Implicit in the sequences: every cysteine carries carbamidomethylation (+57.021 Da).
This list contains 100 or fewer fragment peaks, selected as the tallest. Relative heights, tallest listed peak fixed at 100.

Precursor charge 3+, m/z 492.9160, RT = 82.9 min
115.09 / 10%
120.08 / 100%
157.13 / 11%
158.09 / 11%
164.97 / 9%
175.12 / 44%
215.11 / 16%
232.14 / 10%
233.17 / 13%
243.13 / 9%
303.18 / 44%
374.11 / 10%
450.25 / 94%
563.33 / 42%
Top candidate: IEEDLGDAAIFAGR
Estimated confidence: 0.90
Other possibilities: n/a
Molecular formula: C64H101N17O23
Backbone bonds with an ion: 6 of 13
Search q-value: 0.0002
Neutral mass: 1475.726 Da
Peak assignments:
immonium F	120.08
y1-NH3	158.09
y1	175.12
y2-NH3	215.11
y2	232.14
b2	243.13
y3	303.18
y4	450.25
y5	563.33

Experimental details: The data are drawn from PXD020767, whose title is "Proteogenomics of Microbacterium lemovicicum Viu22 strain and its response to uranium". The analysed material came from Microbacterium sp. LEw-1055. Sample conditions: strain: Viu22. Digestion was done with trypsin. Acquired on Q Exactive HF.